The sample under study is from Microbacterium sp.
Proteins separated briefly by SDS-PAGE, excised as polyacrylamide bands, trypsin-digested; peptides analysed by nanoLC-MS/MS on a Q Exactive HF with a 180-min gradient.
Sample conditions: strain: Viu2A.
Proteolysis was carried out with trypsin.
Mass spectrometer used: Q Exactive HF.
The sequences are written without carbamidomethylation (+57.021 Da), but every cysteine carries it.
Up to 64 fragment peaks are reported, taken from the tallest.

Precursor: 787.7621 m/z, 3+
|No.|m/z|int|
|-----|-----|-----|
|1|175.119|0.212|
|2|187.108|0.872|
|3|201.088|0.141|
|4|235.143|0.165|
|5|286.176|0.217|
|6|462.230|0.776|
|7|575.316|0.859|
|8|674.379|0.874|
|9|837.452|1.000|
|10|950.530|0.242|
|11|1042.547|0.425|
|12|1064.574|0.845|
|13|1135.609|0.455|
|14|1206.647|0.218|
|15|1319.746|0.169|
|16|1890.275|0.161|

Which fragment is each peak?
175.119 (y1+ +R) | 462.230 (y4+ +GTE) | 575.316 (y5+ +L) | 674.379 (y6+ +V) | 837.452 (y7+ +Y) | 950.530 (y8+ +L) | 1064.574 (y10+ +GG) | 1135.609 (y11+ +A) | 1206.647 (y12+ +A) | 1319.746 (y13+ +I) | 187.108 (b2+ +SV) | 286.176 (b3+ +V) | 1042.547 (b10+) | 201.088 (AE internal)

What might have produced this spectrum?
  SVVAEEAEKVIAAGGLYVLGTER	confident

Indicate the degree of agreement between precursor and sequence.
Theoretical m/z 787.7602; mass error +2.4 ppm.